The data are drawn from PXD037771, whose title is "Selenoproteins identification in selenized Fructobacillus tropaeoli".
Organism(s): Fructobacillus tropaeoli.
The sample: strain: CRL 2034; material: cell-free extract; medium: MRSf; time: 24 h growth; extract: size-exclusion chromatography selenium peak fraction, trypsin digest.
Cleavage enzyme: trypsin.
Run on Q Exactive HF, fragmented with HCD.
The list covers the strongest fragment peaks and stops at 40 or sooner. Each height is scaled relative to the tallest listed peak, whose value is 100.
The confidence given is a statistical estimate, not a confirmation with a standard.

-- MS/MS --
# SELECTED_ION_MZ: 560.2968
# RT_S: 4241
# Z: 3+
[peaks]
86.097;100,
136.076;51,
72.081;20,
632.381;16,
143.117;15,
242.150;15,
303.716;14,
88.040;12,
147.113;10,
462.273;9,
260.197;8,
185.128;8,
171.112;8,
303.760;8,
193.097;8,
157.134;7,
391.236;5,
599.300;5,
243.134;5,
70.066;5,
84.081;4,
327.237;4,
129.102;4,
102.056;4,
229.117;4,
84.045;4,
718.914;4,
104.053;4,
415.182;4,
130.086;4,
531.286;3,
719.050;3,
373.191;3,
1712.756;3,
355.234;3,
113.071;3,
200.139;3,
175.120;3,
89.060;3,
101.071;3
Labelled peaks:
147.113,y1 +K
260.197,y2 +L
391.236,y3 +M
462.273,y4 +A
632.381,y6 +GL
185.128,b2 +IA
242.150,b3 +G
355.234,b4 +I
599.300,b6 +ED
129.102,y1-H2O
130.086,y1-NH3
157.134,a2
327.237,a4
143.117,internal-GI-CO
171.112,internal-GI
229.117,internal-DL
243.134,internal-IE
373.191,internal-GLAM
415.182,internal-GIED
84.045,immonium E-H2O
84.081,immonium K-NH3
86.097,immonium L/I
88.040,immonium D
102.056,immonium E
104.053,immonium M
136.076,immonium Y
Interpretation: IAGIEDLDGYGLAMLK
Confidence: 0.99
Modified residues: none
Formula: C75H123N17O24S
Calculated mass: 1677.8648 Da
Mass error: +2.3 ppm
Bond coverage: 9 of 15
Order taken from the database: I1-A2, E5-D6, L7-Y10, G11-L12